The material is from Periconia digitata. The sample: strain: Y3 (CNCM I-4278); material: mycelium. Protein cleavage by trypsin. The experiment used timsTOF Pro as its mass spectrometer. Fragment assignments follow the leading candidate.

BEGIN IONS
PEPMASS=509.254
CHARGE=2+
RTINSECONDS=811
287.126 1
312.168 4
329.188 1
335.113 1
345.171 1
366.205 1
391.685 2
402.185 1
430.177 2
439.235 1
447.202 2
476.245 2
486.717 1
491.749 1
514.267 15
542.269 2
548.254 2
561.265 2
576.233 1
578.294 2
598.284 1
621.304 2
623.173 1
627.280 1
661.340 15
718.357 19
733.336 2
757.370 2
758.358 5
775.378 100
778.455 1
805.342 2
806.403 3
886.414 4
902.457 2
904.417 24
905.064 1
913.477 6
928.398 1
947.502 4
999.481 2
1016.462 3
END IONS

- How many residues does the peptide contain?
  Residues: 10.

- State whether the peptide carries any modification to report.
  None to report.

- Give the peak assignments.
  329.188 = y3 +PGR, 514.267 = y5 +GQ, 661.340 = y6 +F, 718.357 = y7 +G, 775.378 = y8 +G, 904.417 = y9 +E, 561.265 = b6, 312.168 = y3-NH3, 439.235 = y4-H2O, 758.358 = y8-NH3, 886.414 = y9-H2O

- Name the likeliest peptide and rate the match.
  LEGGFGQPGR
Posterior probability: 99%

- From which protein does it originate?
  NADP-dependent oxidoreductase domain-containing protein (PDIGIT_LOCUS3371, A0A9W4U8X3), residues 66 to 75.

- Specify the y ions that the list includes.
  y3, y5, y6, y7, y8 and y9.